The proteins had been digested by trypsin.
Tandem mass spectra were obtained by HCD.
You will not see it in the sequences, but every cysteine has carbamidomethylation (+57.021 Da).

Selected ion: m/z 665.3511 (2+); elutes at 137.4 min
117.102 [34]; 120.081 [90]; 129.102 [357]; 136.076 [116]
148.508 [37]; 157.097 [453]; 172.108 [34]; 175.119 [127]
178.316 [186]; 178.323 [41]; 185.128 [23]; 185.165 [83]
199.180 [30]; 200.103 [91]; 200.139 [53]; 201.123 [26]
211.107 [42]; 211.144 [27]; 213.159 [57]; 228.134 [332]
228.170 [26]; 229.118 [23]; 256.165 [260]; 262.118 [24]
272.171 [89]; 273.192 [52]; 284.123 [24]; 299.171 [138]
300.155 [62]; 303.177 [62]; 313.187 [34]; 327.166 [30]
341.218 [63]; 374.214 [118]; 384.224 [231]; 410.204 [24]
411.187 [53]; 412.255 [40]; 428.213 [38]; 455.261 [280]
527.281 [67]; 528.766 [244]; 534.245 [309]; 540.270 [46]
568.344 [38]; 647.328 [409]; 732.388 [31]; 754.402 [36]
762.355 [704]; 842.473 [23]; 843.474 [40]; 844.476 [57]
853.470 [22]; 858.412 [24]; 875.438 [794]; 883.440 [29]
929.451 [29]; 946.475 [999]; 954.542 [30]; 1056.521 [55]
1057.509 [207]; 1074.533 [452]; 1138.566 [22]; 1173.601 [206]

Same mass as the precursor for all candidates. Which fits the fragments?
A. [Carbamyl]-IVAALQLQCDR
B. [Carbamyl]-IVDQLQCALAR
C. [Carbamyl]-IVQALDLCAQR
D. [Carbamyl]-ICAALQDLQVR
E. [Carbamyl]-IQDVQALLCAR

The answer is C. Matched fragment ions of the b and y series: 5 for A, 5 for B, 15 for C, 4 for D and 3 for E.

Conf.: high
Explained peaks:
175.12	y1+
303.18	y2+
374.21	y3+
534.25	y4+
647.33	y5+
762.36	y6+
875.44	y7+
946.48	y8+
1074.53	y9+
1173.60	y10+
157.10	b1+
256.17	b2+
384.22	b3+
455.26	b4+
568.34	b5+
858.41	y7-NH3+
929.45	y8-NH3+
1056.52	y9-H2O+
1057.51	y9-NH3+
528.77	y9-H2O++
129.10	a1+
228.17	a2+
172.11	QA-CO internal
185.13	AL internal
200.10	QA internal
200.14	VQ-CO internal
201.12	LD-CO internal
228.13	VQ internal
229.12	LD internal
299.17	VQA internal
300.16	ALD internal
313.19	QAL internal
412.26	VQAL internal
428.21	QALD internal